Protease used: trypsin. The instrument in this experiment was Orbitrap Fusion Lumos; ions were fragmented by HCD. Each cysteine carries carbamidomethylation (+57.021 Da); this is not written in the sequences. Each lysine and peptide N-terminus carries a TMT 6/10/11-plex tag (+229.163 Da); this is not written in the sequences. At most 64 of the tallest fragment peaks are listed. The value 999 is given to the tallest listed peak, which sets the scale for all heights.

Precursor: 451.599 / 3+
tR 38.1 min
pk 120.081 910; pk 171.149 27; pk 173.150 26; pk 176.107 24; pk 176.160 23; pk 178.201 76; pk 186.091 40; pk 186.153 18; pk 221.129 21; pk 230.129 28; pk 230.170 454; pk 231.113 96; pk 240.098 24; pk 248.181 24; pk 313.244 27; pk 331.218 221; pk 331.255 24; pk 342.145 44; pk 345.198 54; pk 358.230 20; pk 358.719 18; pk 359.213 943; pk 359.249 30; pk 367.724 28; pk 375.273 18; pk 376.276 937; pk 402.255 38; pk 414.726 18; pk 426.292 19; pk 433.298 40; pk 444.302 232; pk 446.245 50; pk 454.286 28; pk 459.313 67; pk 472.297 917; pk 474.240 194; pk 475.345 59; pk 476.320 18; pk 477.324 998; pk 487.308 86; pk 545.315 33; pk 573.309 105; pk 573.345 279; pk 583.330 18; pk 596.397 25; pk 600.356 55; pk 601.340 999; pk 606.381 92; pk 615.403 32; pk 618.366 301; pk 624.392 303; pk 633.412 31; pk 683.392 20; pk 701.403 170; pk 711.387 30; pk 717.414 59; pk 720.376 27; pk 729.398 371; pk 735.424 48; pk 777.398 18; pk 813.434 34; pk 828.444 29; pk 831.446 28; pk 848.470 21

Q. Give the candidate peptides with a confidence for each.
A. ELEQFTK 99%

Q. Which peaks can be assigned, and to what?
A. 120.081 immonium F, 230.170 whole tag, 331.218 a1, 359.213 b1, 359.249 y1-NH3, 367.724 y4-H2O++, 376.276 y1, 444.302 a2, 454.286 b2-H2O, 459.313 y2-H2O, 472.297 b2, 477.324 y2, 573.345 a3, 583.330 b3-H2O, 601.340 b3, 606.381 y3-H2O, 624.392 y3, 701.403 a4, 711.387 b4-H2O, 729.398 b4, 735.424 y4-NH3

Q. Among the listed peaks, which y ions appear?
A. y1, y2 and y3.